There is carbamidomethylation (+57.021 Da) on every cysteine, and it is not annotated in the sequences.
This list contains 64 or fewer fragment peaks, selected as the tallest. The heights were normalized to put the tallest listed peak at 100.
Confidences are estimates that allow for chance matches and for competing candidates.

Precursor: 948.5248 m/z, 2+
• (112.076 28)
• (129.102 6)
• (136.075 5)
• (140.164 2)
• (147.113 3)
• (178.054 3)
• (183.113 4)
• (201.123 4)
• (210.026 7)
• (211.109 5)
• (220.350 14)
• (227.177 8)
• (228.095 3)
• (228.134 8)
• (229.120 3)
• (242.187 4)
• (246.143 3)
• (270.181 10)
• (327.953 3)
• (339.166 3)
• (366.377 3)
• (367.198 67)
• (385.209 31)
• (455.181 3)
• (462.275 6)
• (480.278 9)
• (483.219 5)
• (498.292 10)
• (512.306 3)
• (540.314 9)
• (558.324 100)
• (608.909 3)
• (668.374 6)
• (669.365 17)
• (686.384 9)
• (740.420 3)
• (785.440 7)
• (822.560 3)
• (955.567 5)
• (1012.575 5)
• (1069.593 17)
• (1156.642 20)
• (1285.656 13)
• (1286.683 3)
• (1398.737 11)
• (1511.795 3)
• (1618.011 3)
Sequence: EVK[Formyl]LLESGGGLVQPGGSLK
Assignment confidence: 0.90
Calculated monoisotopic mass: 1895.0364 Da
Matched intensity: 79%
Cleavages seen: 12 of 18
Neutral mass: 1895.035 Da
Order taken from the database: E1-V2, G10-L11, P14-L18
Peak identities: 147.113 y1, 558.324 y6, 686.384 y7, 785.440 y8, 955.567 y10, 1012.575 y11, 1069.593 y12, 1156.642 y13, 1285.656 y14, 1398.737 y15, 229.120 b2, 385.209 b3, 498.292 b4, 740.420 b6, 129.102 y1-H2O, 242.187 y2-H2O, 540.314 y6-H2O, 668.374 y7-H2O, 669.365 y7-NH3, 211.109 b2-H2O, 367.198 b3-H2O, 480.278 b4-H2O, 201.123 a2, 227.177 internal-LL, 228.134 internal-VQ, 270.181 internal-K[Formyl]L, 512.306 internal-K[Formyl]LLE

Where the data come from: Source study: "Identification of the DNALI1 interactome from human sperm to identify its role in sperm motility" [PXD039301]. Species sampled: Homo sapiens. Experimental condition: material: sperm; treatment: anti-DNALI1 immunoprecipitation; extract: immunoprecipitate, in-gel digest. The proteins underwent trypsin digestion. Which instrument? Orbitrap Fusion. These are deconvoluted peaks, so an ion of higher charge, the precursor included, can appear at its 1+ m/z.